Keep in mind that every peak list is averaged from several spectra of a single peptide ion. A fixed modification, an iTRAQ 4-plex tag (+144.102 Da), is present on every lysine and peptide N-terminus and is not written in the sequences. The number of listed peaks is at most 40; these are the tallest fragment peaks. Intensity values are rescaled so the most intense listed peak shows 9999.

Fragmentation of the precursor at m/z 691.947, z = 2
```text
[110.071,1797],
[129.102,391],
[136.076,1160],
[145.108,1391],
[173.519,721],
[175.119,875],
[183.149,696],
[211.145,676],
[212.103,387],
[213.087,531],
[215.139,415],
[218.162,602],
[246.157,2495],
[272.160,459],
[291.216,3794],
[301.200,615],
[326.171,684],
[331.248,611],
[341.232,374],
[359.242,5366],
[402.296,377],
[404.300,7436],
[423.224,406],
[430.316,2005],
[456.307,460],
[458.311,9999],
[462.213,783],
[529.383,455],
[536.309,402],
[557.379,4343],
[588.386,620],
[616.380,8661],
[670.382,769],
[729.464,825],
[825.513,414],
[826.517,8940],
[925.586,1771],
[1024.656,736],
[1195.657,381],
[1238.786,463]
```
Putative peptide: TIVVPLPDIK
Certainty: 0.99
Modifications: only the fixed ones
Monoisotopic mass: 1381.8788 Da
Matched intensity: 85%
Explained peaks:
ion	m/z
whole tag	145.108
PL-CO internal	183.149
PL internal	211.145
PD internal	213.087
a1	218.162
b1	246.157
y1	291.216
LPD internal	326.171
a2	331.248
b2-H2O	341.232
b2	359.242
y2	404.300
PLPD internal	423.224
a3	430.316
b3	458.311
a4	529.383
PLPDI internal	536.309
b4	557.379
y4	616.380
y5	729.464
y6	826.517
y7	925.586
y8	1024.656

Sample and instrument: This one is from Plasmodium falciparum. Tandem mass spectra were obtained by HCD.